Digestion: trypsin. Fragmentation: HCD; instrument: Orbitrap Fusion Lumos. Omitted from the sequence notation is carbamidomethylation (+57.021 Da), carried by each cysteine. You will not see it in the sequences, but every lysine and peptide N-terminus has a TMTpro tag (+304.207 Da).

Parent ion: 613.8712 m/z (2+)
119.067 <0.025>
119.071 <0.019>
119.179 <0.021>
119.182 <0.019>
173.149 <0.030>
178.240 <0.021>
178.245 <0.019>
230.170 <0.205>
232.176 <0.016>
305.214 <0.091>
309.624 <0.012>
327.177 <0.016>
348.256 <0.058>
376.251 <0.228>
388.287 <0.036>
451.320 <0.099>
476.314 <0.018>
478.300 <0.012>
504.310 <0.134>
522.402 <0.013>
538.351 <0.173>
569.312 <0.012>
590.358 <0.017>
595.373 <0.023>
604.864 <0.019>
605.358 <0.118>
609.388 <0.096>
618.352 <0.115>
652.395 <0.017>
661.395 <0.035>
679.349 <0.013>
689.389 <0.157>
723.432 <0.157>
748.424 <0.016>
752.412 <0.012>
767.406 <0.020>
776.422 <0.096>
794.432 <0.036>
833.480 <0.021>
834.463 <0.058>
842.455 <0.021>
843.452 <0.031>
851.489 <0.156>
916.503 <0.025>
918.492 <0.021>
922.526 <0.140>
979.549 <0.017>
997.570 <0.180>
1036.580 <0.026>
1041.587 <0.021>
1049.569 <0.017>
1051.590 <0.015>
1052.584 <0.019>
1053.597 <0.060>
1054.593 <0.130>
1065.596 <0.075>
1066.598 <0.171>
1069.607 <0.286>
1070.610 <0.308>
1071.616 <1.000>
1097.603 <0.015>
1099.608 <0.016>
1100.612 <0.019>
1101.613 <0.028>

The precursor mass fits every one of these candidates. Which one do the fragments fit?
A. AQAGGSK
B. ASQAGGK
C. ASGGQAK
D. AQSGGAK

A = AQAGGSK. Match counts for b and y ions: 10 for A, 4 for B, 4 for C and 6 for D.

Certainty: confident, 99%
Peak annotations: 305.214 tag ion | 348.256 a1 | 376.251 b1 | 451.320 y1 | 476.314 a2 | 504.310 b2 | 538.351 y2 | 595.373 y3 | 604.864 precursor-H2O++ | 605.358 precursor-NH3++ | 652.395 y4 | 661.395 a5 | 689.389 b5 | 723.432 y5 | 748.424 a6 | 776.422 b6 | 833.480 y6-H2O | 834.463 y6-NH3 | 851.489 y6